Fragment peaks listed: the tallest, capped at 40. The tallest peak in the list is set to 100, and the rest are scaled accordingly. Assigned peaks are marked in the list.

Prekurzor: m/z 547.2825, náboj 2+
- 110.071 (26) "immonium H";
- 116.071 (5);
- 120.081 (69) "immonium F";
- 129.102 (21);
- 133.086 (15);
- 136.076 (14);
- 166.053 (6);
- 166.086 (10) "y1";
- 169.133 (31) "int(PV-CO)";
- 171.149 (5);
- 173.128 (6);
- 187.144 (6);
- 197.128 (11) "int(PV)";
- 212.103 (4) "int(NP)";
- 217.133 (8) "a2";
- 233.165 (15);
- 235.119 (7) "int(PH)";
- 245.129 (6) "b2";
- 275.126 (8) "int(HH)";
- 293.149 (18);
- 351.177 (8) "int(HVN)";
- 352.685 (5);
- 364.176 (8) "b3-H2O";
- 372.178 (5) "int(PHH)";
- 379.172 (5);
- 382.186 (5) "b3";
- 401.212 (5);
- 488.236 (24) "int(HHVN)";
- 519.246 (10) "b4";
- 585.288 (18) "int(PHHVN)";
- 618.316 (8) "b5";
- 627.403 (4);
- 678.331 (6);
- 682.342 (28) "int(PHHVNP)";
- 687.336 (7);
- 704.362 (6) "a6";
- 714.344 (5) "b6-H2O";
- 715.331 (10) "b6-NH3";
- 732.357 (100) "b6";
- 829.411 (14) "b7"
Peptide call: FPHHVNPVF [confident, 99%]
Mods: none | Backbone bonds with an ion: 7 of 8 | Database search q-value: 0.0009 | Source protein: Cytoplasmic polyadenylation element-binding protein 3 (CPEB3, Q8NE35) | Position in protein: 139-147 | Protein's organism: Homo sapiens | Residues whose order the peaks leave open: F1-P2

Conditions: Sampled organism(s): Homo sapiens. Recorded for this sample: material: lung tumor tissue; clinical group: non-small cell lung carcinoma; extract: MHC class I immunoprecipitation (W6/32), eluted peptides. No enzymatic digestion preceded the measurement of these peptides. Spectra were acquired on orbitrap.